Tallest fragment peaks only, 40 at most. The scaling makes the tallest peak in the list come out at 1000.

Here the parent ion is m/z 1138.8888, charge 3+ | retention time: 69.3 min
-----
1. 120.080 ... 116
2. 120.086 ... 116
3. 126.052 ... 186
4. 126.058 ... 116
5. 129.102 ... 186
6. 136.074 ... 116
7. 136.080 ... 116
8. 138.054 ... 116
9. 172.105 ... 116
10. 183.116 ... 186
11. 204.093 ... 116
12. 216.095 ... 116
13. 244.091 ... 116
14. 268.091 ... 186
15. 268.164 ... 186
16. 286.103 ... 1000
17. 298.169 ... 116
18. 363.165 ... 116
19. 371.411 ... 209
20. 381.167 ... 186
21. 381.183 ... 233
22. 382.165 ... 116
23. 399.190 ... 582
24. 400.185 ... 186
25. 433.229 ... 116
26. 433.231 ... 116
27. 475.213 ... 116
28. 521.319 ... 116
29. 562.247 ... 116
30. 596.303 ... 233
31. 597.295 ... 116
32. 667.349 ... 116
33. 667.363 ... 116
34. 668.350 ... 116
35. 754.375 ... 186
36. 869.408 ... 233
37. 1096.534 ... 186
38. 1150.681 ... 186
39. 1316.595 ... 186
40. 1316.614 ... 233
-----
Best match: (+42.01)-ENLYASQGGPIILSQIENEYGNIDSAYGSAAK 40%
Precursor neutral mass: 3413.645 Da
Fragment ions:
  129.102 y1-H2O
  136.074 imm Y
  216.095 internal-SQ
  244.091 internal-EN
  268.091 b2-H2O
  268.164 internal-GPI
  286.103 b2
  381.183 b3-H2O
  382.165 b3-NH3
  399.190 b3
  400.185 internal-GNID
  433.231 y5
  562.247 b4
  596.303 y6
  667.349 y7
  754.375 y8
  869.408 y9
  1096.534 y11
  1316.614 y13

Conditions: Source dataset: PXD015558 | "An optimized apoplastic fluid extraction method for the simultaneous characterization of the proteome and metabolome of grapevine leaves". Sample source (organism): Vitis vinifera. The study optimises a vacuum-infiltration-centrifugation method to extract apoplastic fluid from grapevine leaves for simultaneous proteome and metabolome profiling. Two cultivars, Trincadeira and Regent, were sampled from clonal plants. Proteins were fractionated by 1D gel and digested in-gel. Conditions of this sample: material: leaf apoplastic fluid; extract: apoplastic proteins, methanol/ammonium acetate precipitated, in-gel trypsin digest. enzyme=trypsin. The spectra were recorded on TripleTOF 6600.